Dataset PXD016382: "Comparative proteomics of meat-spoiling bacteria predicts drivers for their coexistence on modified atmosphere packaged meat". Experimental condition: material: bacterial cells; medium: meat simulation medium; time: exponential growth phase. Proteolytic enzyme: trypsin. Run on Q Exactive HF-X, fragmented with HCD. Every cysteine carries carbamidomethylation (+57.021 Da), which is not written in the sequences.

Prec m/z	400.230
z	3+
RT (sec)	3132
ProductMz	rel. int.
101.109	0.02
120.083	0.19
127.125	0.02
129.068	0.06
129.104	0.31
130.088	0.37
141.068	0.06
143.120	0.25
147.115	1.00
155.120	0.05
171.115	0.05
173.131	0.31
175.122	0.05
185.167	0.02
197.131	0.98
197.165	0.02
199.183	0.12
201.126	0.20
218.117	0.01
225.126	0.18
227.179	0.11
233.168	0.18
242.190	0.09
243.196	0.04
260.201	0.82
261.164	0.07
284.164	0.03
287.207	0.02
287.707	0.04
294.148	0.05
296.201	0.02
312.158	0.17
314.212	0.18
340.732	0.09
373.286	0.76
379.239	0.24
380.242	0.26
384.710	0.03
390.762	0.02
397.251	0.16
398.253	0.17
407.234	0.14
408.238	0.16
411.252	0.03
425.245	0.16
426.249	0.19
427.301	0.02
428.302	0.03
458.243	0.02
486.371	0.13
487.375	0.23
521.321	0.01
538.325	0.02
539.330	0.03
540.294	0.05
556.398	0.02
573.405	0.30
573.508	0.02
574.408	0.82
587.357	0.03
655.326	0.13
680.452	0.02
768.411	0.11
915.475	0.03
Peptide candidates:
1) GILFLDEVHR | 0.90
Mods: none
Cleavages seen: 7 of 9
From protein: Putative transcriptional regulator (NifA/NtrC family), LevR (BTBSAS_40058, A0A1D2KTN0)
Order not fixed by the main ion series: G1-I2, V8-H9
Fragment matches: Imm-F 120.083, a2 143.120, b2 171.115, y1 175.122, y6^2+ 384.710, y3 411.252, y7^2+ 458.243, y4 540.294, y5 655.326, y6 768.411, y7 915.475